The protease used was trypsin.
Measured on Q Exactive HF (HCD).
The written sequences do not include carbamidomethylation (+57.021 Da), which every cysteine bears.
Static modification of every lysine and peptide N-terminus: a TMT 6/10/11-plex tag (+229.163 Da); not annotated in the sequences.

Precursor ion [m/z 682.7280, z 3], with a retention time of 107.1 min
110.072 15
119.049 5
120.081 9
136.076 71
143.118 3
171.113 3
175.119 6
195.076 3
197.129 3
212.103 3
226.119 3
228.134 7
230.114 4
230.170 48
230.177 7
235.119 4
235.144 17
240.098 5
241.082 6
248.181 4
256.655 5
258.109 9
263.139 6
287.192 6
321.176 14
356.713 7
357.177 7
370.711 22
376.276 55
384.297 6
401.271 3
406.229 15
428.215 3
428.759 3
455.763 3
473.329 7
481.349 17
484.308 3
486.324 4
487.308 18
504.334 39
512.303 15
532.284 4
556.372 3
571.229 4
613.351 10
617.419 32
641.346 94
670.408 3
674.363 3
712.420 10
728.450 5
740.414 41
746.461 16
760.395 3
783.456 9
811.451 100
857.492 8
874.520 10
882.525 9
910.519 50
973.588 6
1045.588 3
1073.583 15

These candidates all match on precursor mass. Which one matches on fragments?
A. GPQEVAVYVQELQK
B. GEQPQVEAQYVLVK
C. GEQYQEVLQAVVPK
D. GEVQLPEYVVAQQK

A; GPQEVAVYVQELQK.

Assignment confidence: 99%
Identified fragments: {"136.076": "imm(Y)", "143.118": "internal-VA-28", "171.113": "internal-VA", "226.119": "internal-PQ", "228.134": "internal-VQ", "230.114": "internal-QE-28", "230.170": "cleaved tag", "235.144": "internal-VY-28", "240.098": "internal-QE-18", "258.109": "internal-QE", "263.139": "internal-VY", "287.192": "b1", "357.177": "internal-QEV", "376.276": "y1", "428.215": "internal-QEVA", "428.759": "y5-18^2+", "484.308": "a3", "486.324": "y2-18", "487.308": "y2-17", "504.334": "y2", "512.303": "b3", "613.351": "a4", "617.419": "y3", "641.346": "b4", "712.420": "a5", "728.450": "y4-18", "740.414": "b5", "746.461": "y4", "783.456": "a6", "811.451": "b6", "857.492": "y5-17", "874.520": "y5", "882.525": "a7", "910.519": "b7", "973.588": "y6", "1045.588": "a8", "1073.583": "b8"}